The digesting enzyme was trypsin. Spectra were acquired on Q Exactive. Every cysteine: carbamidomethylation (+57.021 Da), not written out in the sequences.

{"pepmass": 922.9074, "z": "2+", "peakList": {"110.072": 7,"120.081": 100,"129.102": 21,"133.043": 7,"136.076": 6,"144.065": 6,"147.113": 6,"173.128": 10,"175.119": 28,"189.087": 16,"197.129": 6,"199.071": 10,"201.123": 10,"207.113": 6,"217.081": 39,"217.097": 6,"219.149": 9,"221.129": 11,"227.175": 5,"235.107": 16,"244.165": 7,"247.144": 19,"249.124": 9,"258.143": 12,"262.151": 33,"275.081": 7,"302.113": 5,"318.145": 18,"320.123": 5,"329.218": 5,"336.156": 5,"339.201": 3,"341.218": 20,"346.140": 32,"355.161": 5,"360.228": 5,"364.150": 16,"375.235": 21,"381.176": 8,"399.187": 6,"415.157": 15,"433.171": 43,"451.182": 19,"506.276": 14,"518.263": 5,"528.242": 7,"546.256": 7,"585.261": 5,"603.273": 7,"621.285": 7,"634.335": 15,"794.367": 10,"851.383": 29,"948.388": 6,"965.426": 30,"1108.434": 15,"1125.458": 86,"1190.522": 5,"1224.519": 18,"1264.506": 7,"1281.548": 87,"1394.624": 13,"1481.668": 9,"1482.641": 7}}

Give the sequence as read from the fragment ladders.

A neutral mass of 1843.800 Da follows from the precursor at m/z 922.9074 with charge 2+.

From a start of water plus a proton (19.018), the y ions read from the C-terminal end:
y1 175.119: +156.101 = R
y2 262.151: +87.032 = S
y3 375.235: +113.084 = L/I
y4 506.276: +131.041 = M
y5 634.335: +128.059 = Q
y6 794.367: +160.032 = C(+57.02)
y7 851.383: +57.016 = G
y8 965.426: +114.043 = N
y9 1125.458: +160.032 = C(+57.02)
y10 1224.519: +99.061 = V
y11 1281.548: +57.029 = G
y12 1394.624: +113.076 = L/I
y13 1481.668: +87.044 = S
Remainder from the last y ion to MH+: 363.14 = a gap of unknown composition

b series, N-terminal end first, starting from the mass of a proton (1.007):
b2 217.081: +216.074 = a gap consistent with D + T, or E + S
b3 364.150: +147.069 = F
b4 451.182: +87.032 = S
b6 621.285: +170.103 = a gap consistent with A + V, or G + L/I

From these steps alone: <216.074>FSLGVCNGCQMLSR. L = Leu or Ile.

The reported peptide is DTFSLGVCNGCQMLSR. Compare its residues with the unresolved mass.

Gap 216.074 -> DT (216.075)
Whole peptide: calculated 1843.802 Da, measured 1843.800.

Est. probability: 99%
Explained peaks: 120.081 = immonium F | 133.043 = immonium C(cam) | 173.128 = internal-SL-CO | 175.119 = y1 | 189.087 = a2 | 199.071 = b2-H2O | 201.123 = internal-SL | 207.113 = internal-FS-CO | 217.081 = b2 | 217.097 = internal-FS-H2O | 221.129 = internal-TF-CO | 235.107 = internal-FS | 249.124 = internal-TF | 258.143 = internal-SLG | 262.151 = y2 | 275.081 = internal-CN | 336.156 = a3 | 346.140 = b3-H2O | 364.150 = b3 | 375.235 = y3 | 433.171 = b4-H2O | 451.182 = b4 | 506.276 = y4 | 546.256 = b5-H2O | 603.273 = b6-H2O | 621.285 = b6 | 634.335 = y5 | 794.367 = y6 | 851.383 = y7 | 948.388 = y8-NH3 | 965.426 = y8 | 1108.434 = y9-NH3 | 1125.458 = y9 | 1224.519 = y10 | 1264.506 = y11-NH3 | 1281.548 = y11 | 1394.624 = y12 | 1481.668 = y13